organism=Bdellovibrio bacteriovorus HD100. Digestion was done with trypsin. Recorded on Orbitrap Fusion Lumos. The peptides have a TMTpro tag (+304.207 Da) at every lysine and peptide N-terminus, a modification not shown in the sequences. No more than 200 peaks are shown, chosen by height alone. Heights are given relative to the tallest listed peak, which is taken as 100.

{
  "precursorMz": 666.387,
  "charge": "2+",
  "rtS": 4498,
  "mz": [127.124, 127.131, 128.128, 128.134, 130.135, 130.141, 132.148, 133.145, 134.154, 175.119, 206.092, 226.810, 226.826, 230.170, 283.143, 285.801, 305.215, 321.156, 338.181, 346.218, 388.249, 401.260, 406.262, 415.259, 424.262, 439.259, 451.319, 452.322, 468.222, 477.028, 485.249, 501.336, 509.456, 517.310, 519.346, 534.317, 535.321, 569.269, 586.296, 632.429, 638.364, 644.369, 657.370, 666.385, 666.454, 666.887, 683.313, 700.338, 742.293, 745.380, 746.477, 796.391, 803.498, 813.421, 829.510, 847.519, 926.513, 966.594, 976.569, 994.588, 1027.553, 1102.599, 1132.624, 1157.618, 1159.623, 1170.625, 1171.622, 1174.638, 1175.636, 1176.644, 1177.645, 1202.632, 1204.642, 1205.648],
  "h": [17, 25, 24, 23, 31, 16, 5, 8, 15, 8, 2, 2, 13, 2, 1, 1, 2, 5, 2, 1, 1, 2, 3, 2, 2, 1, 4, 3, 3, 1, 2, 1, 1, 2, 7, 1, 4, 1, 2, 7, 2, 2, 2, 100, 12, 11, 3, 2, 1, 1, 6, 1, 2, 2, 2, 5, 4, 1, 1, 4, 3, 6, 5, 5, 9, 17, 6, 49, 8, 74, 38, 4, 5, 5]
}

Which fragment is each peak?
127.124	reporter
127.131	reporter
128.128	reporter
128.134	reporter
130.135	reporter
130.141	reporter
132.148	reporter
133.145	reporter
134.154	reporter
175.119	y1
305.215	whole tag
321.156	y2-NH3
338.181	y2
406.262	b1
468.222	y3-NH3
485.249	y3
501.336	b2-H2O
519.346	b2
569.269	y4-NH3
586.296	y4
632.429	b3
666.385	prec^2
666.887	prec^2 isotope
683.313	y5-NH3
700.338	y5
746.477	b4
796.391	y6-NH3
813.421	y6
829.510	b5-H2O
847.519	b5
926.513	y7
966.594	a6
976.569	b6-H2O
994.588	b6

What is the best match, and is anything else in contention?
TLLNTFYR, 0.99

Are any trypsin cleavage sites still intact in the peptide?
No site was missed.

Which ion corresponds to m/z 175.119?
The peak at m/z 175.119 is assigned to y1, which represents the last residue (R), charge 1+.

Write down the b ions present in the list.
b1, b2, b3, b4, b5 and b6.

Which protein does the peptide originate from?
Transglycosylase SLT domain-containing protein (Bd3073, Q6MIS5), residues 375 to 382.